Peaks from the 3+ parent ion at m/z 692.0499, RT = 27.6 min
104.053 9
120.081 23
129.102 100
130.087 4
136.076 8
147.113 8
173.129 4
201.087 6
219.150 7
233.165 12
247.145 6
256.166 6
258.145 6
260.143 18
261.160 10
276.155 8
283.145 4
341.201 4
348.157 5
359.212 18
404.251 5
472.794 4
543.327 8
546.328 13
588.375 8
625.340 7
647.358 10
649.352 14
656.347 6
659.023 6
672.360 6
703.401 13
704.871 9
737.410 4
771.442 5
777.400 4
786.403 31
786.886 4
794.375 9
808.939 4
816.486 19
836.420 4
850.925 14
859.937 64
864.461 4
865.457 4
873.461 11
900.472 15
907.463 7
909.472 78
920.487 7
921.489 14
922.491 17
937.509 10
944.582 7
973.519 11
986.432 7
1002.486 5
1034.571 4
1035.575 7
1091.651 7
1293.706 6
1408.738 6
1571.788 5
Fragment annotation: y5+ at 543.327; y7+ +VE at 771.442; y15++ at 808.939; y16++ +E at 873.461; y17++ +K at 937.509; y17+++ at 625.340; y18+++ +T at 659.023; y16-H2O++ at 864.461; a2+ at 173.129; imm. F at 120.081
Interpretation: VTKEDFVGGLKEVEPSALR 0.90
Modifications: none
Molecular formula: C92H152N24O30
Monoisotopic mass: 2073.1106 Da
From protein: CDC48 cell division cycle protein family member (MMP0176, Q6M0U2)
Residues: 477-495
Protein's organism: Methanococcus maripaludis
Observed mass: 2073.128 Da
Residues the ladder does not order: D5-E12, V13-E14, P15-R19
Likely co-fragmented peptide: MKVFYDSDFKLDALKEK (3+), giving y1+ at 147.113; b2+ at 260.143; y2+ at 276.155; b3+ at 359.212; y3+ at 404.251; y5+ at 588.375; y6+ at 703.401; y7+ at 816.486; y8+ at 944.582; b8+ at 986.432; y9+ at 1091.651; y11+ at 1293.706; y12+ at 1408.738

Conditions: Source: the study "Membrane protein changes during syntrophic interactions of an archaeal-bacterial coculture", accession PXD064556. The study covers Nitratidesulfovibrio vulgaris str. Hildenborough and Methanococcus maripaludis S2. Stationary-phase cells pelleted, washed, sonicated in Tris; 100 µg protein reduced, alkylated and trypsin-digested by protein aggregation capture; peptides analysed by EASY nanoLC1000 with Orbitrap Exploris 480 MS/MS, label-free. Recorded for this sample: treatment: monoculture; material: whole cells; medium: CCMA medium, anaerobic, 37 °C; time: stationary phase. Proteolysis: trypsin. For these measurements the instrument was Orbitrap Exploris 480 and fragmentation was done by HCD.